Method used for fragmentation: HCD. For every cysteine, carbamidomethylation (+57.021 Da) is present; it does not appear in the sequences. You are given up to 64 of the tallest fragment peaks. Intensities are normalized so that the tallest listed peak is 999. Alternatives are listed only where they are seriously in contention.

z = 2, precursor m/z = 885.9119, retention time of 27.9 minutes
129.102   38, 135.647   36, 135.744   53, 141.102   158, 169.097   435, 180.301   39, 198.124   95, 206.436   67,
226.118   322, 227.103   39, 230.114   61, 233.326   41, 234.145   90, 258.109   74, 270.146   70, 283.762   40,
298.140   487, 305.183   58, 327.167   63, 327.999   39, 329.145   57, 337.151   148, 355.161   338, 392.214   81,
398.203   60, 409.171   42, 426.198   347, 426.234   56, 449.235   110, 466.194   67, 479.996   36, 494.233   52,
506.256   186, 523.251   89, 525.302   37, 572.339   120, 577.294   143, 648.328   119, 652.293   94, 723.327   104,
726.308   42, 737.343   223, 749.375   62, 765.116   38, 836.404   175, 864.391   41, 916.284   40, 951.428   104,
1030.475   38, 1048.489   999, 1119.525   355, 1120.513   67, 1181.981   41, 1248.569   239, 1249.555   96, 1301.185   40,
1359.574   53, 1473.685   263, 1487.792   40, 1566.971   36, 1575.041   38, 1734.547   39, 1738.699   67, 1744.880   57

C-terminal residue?
K (lysine).

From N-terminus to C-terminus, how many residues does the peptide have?
Its length is 19 residues.

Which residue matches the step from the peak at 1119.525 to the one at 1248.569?
The separation is 129.044, consistent with glutamate (E) at residue mass 129.043.

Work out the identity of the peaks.
| m/z | ion |
|---|---|
| 234.145 | y(2) |
| 305.183 | y(3) |
| 392.214 | y(4) |
| 449.235 | y(5) |
| 506.256 | y(6) |
| 577.294 | y(7) |
| 648.328 | y(8) |
| 749.375 | y(9) |
| 836.404 | y(10) |
| 951.428 | y(11) |
| 1048.489 | y(12) |
| 1119.525 | y(13) |
| 1248.569 | y(14) |
| 1473.685 | y(16) |
| 737.343 | y(16)^2 |
| 169.097 | b(2) |
| 298.140 | b(3) |
| 523.251 | b(5) |
| 652.293 | b(6) |
| 723.327 | b(7) |
| 129.102 | y(1)-18 |
| 1030.475 | y(12)-18 |
| 141.102 | a(2) |
| 270.146 | a(3) |
| 198.124 | PQ-28 internal |
| 226.118 | PQ internal |
| 227.103 | EP internal |
| 230.114 | QE-28 internal |
| 258.109 | QE internal |
| 329.145 | QEA internal |
| 337.151 | EPQ-18 internal |
| 355.161 | EPQ internal |
| 426.198 | AEPQ internal |

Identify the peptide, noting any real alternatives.
PAEPQEAPDSTAAGGSASK
Match confidence: 0.99

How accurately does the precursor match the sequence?
m/z (calc) = 885.9107; error = +1.4 ppm.

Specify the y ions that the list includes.
y2, y3, y4, y5, y6, y7, y8, y9, y10, y11, y12, y13, y14 and y16.